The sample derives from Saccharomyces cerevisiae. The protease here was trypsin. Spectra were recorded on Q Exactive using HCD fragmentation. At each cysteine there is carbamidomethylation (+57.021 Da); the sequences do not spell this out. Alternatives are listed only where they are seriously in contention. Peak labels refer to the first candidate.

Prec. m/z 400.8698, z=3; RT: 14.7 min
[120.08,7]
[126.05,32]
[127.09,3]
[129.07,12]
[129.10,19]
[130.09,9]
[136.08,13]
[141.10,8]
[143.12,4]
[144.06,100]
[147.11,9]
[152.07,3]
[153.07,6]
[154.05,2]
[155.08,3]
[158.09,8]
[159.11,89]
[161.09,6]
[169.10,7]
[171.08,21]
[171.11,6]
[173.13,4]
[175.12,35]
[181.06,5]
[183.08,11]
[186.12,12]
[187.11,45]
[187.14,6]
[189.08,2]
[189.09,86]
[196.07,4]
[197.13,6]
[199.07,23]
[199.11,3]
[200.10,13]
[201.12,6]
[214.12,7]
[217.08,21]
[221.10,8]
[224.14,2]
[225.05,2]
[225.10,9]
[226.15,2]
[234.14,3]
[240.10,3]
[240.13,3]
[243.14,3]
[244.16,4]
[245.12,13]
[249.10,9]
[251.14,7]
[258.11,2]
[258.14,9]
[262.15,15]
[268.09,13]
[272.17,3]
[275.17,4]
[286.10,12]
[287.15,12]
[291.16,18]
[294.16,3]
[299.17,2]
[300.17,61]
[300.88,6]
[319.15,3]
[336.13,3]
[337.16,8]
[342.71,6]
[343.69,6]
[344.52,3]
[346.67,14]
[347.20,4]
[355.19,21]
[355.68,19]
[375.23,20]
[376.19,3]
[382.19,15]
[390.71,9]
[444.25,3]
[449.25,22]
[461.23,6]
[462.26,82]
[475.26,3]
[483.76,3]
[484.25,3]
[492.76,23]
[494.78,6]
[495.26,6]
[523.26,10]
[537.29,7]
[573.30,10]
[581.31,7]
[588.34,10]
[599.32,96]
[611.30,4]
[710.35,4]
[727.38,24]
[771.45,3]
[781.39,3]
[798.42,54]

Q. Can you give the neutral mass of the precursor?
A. 1199.588 Da = 3 × (m/z − 1.00728).

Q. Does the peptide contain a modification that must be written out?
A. No reportable modification.

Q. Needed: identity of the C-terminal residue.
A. R = arginine.

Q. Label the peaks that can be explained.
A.
  143.12 internal-VA-CO
  158.09 y(1)-NH3
  159.11 internal-SV-CO
  169.10 internal-SV-H2O
  171.11 internal-VA
  173.13 internal-SI-CO
  175.12 y(1)
  187.11 internal-SV
  189.09 a(2)
  199.07 b(2)-H2O
  200.10 internal-AQ
  201.12 internal-SI
  217.08 b(2)
  225.10 internal-HS
  240.13 internal-SVA-H2O
  245.12 y(2)-NH3
  258.14 internal-SVA
  262.15 y(2)
  286.10 b(3)-H2O
  291.16 y(5)-H2O(2+)
  299.17 internal-VAQ
  300.17 y(5)(2+)
  337.16 internal-AQH
  355.19 y(6)-H2O(2+)
  355.68 y(6)-NH3(2+)
  375.23 y(3)
  390.71 y(7)-H2O(2+)
  444.25 y(4)-H2O
  449.25 y(8)(2+)
  462.26 y(4)
  483.76 y(9)-H2O(2+)
  484.25 y(9)-H2O(2+) isotope
  492.76 y(9)(2+)
  581.31 y(5)-H2O
  599.32 y(5)
  710.35 y(6)-NH3
  727.38 y(6)
  781.39 y(7)-NH3
  798.42 y(7)

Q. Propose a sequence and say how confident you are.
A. DTSVAQHSISR
ID confidence: confident, 99%

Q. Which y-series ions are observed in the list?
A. y1, y2, y3, y4, y5, y6, y7, y8 and y9.

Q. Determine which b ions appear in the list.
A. b2.

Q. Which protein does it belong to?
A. Probable zinc transporter MSC2 (MSC2, Q03455), residues 206 to 216.